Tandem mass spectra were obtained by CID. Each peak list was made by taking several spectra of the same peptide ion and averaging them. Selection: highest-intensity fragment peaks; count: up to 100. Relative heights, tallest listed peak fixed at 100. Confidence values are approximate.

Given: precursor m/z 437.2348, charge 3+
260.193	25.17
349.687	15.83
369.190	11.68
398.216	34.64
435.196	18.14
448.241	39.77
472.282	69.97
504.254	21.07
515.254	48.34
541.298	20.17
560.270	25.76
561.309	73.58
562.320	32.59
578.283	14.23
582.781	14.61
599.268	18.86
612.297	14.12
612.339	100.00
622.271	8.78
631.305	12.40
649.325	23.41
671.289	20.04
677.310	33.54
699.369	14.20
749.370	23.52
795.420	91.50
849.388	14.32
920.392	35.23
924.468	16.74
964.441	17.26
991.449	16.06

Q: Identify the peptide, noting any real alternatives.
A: KWAEPHLETAK [near certain]

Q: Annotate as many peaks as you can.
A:
y4 448.24
y5 561.31
y6++ 349.69
y7 795.42
y7++ 398.22
y8 924.47
b4 515.25
b5 612.30
b6 749.37
b8 991.45
y10-NH3++ 582.78
b3-NH3 369.19
AEPH internal 435.20
PHLET internal 578.28
PHLETA internal 649.33
y5 M+1 562.32